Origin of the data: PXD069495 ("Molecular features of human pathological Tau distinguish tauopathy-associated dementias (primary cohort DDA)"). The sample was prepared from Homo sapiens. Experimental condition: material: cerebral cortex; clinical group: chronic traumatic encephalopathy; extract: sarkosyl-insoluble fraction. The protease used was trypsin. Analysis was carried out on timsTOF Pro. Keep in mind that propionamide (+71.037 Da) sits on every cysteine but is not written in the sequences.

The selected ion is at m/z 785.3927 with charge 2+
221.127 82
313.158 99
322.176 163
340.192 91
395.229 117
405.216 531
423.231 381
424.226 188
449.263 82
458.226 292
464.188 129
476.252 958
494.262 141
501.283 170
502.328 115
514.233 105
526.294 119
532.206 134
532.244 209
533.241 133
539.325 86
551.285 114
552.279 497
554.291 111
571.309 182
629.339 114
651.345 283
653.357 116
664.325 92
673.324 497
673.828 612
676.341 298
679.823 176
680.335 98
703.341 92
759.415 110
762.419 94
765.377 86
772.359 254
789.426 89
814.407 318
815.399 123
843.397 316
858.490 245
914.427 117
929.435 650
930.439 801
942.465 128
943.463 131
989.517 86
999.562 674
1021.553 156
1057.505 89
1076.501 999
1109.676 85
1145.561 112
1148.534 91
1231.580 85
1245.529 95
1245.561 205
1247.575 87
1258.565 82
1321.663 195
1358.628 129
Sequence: [Glu->pyro-Glu]-ELPTAFDYVEFTR
Estimated probability: 0.75
Precursor neutral mass: 1568.771 Da
Assigned peaks:
221.127 82 n/a
313.158 99 n/a
322.176 163 b3
340.192 91 n/a
395.229 117 a4
405.216 531 b4-H2O
423.231 381 b4
424.226 188 n/a
449.263 82 n/a
458.226 292 n/a
464.188 129 n/a
476.252 958 b5-H2O
494.262 141 b5
501.283 170 n/a
502.328 115 n/a
514.233 105 n/a
526.294 119 n/a
532.206 134 n/a
532.244 209 n/a
533.241 133 n/a
539.325 86 n/a
551.285 114 n/a
552.279 497 y4
554.291 111 n/a
571.309 182 n/a
629.339 114 n/a
651.345 283 y5
653.357 116 n/a
664.325 92 y11-H2O++
673.324 497 y11++
673.828 612 y11++ isotope
676.341 298 n/a
679.823 176 n/a
680.335 98 n/a
703.341 92 n/a
759.415 110 n/a
762.419 94 n/a
765.377 86 n/a
772.359 254 n/a
789.426 89 n/a
814.407 318 y6
815.399 123 n/a
843.397 316 n/a
858.490 245 n/a
914.427 117 n/a
929.435 650 y7
930.439 801 n/a
942.465 128 n/a
943.463 131 n/a
989.517 86 n/a
999.562 674 n/a
1021.553 156 n/a
1057.505 89 n/a
1076.501 999 y8
1109.676 85 n/a
1145.561 112 n/a
1148.534 91 n/a
1231.580 85 y10-NH3
1245.529 95 n/a
1245.561 205 n/a
1247.575 87 n/a
1258.565 82 n/a
1321.663 195 n/a
1358.628 129 n/a